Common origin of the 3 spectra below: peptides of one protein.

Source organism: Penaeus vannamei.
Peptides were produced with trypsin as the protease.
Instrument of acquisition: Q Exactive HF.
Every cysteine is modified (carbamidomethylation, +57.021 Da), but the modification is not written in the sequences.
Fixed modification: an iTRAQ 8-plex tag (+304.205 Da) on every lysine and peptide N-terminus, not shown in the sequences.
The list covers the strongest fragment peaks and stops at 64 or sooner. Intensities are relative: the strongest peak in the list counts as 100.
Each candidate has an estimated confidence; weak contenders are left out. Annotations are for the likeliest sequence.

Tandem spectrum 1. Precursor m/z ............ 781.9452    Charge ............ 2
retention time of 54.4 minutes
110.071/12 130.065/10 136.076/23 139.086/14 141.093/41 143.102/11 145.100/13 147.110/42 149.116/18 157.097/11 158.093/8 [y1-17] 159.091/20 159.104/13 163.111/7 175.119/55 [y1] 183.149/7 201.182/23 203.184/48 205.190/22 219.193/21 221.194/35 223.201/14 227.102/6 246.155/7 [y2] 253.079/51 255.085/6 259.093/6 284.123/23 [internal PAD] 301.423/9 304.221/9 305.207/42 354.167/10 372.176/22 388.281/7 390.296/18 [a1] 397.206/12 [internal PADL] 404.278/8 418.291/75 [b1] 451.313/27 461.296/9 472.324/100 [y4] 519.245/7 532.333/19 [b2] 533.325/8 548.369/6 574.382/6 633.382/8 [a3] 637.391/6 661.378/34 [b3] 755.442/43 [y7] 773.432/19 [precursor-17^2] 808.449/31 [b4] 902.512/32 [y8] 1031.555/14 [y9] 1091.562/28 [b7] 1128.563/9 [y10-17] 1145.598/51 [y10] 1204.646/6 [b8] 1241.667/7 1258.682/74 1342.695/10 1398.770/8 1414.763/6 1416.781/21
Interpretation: LNEFPADLLAR
Est. probability: 99%
Competing matches: n/a

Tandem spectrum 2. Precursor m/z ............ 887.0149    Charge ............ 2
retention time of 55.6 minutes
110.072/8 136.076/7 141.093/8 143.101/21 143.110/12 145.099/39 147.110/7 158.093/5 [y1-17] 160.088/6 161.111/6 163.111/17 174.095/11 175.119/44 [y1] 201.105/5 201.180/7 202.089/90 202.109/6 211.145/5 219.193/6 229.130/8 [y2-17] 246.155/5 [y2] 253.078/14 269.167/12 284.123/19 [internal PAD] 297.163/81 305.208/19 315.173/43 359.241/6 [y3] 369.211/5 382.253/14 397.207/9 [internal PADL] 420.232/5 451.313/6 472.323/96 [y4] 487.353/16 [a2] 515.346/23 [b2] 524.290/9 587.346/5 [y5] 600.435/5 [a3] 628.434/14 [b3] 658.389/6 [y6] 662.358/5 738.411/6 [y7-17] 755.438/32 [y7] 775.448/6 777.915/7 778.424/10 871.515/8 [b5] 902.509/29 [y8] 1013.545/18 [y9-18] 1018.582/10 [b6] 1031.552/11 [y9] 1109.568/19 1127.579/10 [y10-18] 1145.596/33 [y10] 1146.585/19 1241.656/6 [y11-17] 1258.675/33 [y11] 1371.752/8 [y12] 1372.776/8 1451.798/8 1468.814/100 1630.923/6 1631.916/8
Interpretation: PLLNEFPADLLAR
Est. probability: 99%
Competing matches: n/a

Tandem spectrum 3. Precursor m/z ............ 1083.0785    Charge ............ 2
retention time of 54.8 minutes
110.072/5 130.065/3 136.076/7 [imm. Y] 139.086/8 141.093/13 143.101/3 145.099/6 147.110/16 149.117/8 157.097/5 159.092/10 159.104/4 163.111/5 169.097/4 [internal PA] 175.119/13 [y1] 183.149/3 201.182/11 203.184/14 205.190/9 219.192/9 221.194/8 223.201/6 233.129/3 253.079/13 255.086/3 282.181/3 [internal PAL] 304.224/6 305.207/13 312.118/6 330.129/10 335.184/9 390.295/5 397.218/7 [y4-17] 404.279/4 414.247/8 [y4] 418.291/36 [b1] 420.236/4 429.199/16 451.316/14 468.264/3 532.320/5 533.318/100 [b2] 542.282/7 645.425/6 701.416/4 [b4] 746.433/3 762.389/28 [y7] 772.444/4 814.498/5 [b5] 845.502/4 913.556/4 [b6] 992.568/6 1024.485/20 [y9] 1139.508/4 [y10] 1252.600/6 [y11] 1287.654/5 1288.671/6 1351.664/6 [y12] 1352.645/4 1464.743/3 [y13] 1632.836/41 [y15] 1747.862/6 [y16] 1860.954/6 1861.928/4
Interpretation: LDPALVIDFDNYAPAAR
Est. probability: 99%
Competing matches: n/a

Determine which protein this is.
Alpha glucosidase (glu, Q9NFY8).

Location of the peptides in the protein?
LDPALVIDFDNYAPAAR (386-402), PLLNEFPADLLAR (703-715), LNEFPADLLAR (705-715).

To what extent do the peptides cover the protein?
Covered residues: 30/920 (3%).